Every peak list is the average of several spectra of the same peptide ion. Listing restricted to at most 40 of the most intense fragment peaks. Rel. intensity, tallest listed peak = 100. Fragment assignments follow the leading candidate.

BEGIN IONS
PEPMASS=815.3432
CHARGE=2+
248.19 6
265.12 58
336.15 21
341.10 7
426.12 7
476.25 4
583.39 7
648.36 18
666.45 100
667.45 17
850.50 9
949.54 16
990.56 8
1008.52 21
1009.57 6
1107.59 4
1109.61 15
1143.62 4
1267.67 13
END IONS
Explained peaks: y2 +TK = 248.19; y6 = 666.45; b2 +TY = 265.12; b3 +A = 336.15; y8-H3PO4 = 850.50; y8-H3PO4++ = 426.12; y10-H3PO4 = 1008.52; y11-H3PO4 = 1109.61; y13-H3PO4 = 1267.67; y6 isotope = 667.45; y10-H3PO4 isotope = 1009.57
Suggested sequence: TYASTASDS[Phospho]PPSHTK
Chance of being right: 0.80
Close rivals: TYASTAS[Phospho]DSPPSHTK (prob. 0.10)
Positional isomers that this scan does not fully resolve.

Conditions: Organism(s): Zea mays. Fragmentation = HCD. Fragment m/z values are accurate only to about 0.5.